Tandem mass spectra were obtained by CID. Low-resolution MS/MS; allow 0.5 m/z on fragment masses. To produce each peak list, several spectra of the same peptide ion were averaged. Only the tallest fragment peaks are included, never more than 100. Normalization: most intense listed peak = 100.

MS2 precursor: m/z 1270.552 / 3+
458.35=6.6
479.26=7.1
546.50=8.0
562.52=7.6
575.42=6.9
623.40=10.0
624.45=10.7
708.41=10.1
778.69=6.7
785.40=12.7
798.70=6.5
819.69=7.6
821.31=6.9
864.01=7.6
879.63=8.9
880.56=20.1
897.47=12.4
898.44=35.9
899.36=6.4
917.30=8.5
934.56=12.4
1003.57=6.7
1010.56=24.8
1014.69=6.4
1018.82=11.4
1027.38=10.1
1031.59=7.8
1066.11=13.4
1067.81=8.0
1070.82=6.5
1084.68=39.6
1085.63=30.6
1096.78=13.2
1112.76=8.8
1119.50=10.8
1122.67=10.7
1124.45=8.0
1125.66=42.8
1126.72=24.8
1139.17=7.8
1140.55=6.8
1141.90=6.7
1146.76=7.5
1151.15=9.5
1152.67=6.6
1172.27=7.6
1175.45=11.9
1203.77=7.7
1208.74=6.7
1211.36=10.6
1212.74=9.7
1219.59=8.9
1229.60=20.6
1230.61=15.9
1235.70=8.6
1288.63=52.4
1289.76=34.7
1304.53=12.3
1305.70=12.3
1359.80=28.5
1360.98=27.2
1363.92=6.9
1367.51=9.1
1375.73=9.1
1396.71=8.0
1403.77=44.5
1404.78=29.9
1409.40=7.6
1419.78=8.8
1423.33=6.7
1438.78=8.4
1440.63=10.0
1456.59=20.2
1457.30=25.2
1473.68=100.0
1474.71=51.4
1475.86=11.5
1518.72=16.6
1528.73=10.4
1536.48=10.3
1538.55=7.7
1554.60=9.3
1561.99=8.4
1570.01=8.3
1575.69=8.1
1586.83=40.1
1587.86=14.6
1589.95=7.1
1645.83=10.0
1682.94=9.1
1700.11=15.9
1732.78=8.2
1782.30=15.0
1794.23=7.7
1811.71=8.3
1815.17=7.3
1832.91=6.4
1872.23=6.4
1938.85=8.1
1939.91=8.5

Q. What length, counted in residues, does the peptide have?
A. It has 32 residues.

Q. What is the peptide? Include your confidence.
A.
  HSEQTSDIWYGVDC(cam)MEGDIINAYDNC(cam)IFEVTK (confidence 99%)

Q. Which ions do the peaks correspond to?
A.
  458.35 y(4)-H2O+
  623.40 y(5)+
  624.45 b(10)++
  785.40 b(7)+
  880.56 b(8)-H2O+
  898.44 b(8)+
  899.36 b(8)+ iso1
  1010.56 y(8)+
  1084.68 b(9)+
  1085.63 b(9)+ iso1
  1112.76 b(19)++
  1125.66 y(9)+
  1126.72 y(9)+ iso1
  1146.76 y(19)++
  1219.59 a(10)+
  1229.60 b(10)-H2O+
  1288.63 y(10)+
  1289.76 y(10)+ iso1
  1304.53 b(11)+
  1305.70 b(11)+ iso1
  1359.80 y(11)+
  1360.98 y(11)+ iso1
  1363.92 y(23)++
  1375.73 a(12)+
  1403.77 b(12)+
  1404.78 b(12)+ iso1
  1456.59 y(24)++ or y(12)-NH3+
  1473.68 y(12)+
  1474.71 y(12)+ iso1
  1518.72 b(13)+
  1528.73 b(26)-H2O++
  1561.99 y(26)-H2O++
  1586.83 y(13)+
  1587.86 y(13)+ iso1
  1682.94 y(14)-NH3+
  1700.11 y(14)+
  1815.17 y(15)+
  1938.85 b(16)+
  1939.91 b(16)+ iso1

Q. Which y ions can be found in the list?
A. y5, y8, y9, y10, y11, y12, y13, y14, y15, y19 and y23.

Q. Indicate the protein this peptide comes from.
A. T-complex protein 1 subunit eta (MAL3P3.6, O77323), residues 470 to 501.

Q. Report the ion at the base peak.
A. Peak at m/z 1473.68, assigned y(12)+: the last 12 residues (NAYDNCIFEVTK), charge 1+.